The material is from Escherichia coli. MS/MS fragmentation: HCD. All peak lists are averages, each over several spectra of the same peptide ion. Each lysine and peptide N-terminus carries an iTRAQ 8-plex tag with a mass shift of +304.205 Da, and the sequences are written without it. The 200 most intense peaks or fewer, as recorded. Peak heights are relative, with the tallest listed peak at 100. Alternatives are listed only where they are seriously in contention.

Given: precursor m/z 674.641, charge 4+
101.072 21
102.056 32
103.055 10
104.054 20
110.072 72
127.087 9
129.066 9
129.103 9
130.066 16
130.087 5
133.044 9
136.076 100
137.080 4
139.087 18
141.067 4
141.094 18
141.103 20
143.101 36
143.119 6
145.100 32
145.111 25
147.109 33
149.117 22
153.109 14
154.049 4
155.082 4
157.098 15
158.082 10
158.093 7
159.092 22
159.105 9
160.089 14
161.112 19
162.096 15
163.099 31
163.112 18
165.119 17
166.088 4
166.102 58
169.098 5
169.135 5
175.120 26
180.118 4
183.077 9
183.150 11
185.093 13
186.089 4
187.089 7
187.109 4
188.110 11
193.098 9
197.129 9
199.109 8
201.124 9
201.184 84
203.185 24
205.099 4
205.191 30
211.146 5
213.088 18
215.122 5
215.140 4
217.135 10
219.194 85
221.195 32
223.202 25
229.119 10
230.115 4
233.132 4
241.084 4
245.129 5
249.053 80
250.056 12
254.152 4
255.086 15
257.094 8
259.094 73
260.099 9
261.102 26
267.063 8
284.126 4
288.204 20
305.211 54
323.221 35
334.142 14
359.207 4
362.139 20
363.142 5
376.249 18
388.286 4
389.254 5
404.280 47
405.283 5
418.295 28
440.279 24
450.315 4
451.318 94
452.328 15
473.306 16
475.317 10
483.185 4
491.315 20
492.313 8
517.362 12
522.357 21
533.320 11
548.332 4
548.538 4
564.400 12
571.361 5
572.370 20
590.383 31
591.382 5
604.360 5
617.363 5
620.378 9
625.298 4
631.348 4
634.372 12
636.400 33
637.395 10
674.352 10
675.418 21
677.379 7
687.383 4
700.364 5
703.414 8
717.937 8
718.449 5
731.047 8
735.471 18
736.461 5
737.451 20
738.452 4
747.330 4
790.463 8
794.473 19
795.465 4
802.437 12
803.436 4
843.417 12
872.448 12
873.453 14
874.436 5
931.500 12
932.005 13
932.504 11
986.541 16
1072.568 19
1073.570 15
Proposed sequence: VSVFGYDLEKDVVNAK
Confidence in the match: confident
Molecular formula: C102[13C]21H199N28[15N]3O35; Explained intensity: 26%; Bonds covered: 10 of 15; Stretches of unproven order: Y6-D7, L8-V12
Fragment matches:
- 451.318: y1
- 522.357: y2
- 636.400: y3
- 735.471: y4
- 404.280: b1
- 491.315: b2
- 590.383: b3
- 737.451: b4
- 794.473: b5
- 1072.568: b7
- 718.449: y4-NH3
- 473.306: b2-H2O
- 572.370: b3-H2O
- 483.185: int(FGYD)
- 677.379: int(EKD)
- 790.463: int(DLEK)
- 102.056: imm E
- 136.076: imm Y
- 305.211: cleaved tag
- 137.080: imm Y 13C
- 405.283: b1 13C
- 452.328: y1 13C
- 492.313: b2 13C
- 591.382: b3 13C
- 637.395: y3 13C
- 736.461: y4 13C
- 738.452: b4 13C
- 795.465: b5 13C
- 1073.570: b7 13C